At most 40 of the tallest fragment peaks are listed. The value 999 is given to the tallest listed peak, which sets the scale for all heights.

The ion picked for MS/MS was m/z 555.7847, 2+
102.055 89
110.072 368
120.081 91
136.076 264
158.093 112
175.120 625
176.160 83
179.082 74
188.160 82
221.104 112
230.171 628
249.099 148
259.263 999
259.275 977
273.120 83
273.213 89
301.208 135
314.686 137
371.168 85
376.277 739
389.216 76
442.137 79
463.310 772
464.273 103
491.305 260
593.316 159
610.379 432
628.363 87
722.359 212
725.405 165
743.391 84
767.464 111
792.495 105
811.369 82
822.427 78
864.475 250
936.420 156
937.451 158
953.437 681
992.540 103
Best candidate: [+229.1629]-AYEEVDR
Match probability: 0.99
PTMs: a TMT 6/10/11-plex tag on the N-terminus
Elemental formula: C45[13C]4H76N11[15N]O17
Intensity explained: 26%
Backbone bonds with an ion: 5 of 6
Protein: Bifunctional cytochrome P450/NADPH--P450 reductase 1 (cypD, O08394)
Position in protein: 293-299
Species: Bacillus subtilis
Neutral mass: 1109.555 Da
Residues whose order the peaks leave open: V5-D6
Peak annotations:
  102.055 immonium E
  136.076 immonium Y
  158.093 y1-NH3
  175.120 y1
  230.171 intact tag
  273.120 y2-NH3
  273.213 a1
  301.208 b1
  389.216 y3
  464.273 b2
  593.316 b3
  722.359 b4

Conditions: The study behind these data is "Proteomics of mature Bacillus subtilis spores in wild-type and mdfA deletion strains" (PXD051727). Origin (species): Bacillus subtilis PY79. Experimental condition: strain: PY79; material: mature spores; extract: high pH reversed-phase peptide fraction; fraction: 1. Enzyme: trypsin. Measured on Orbitrap Fusion.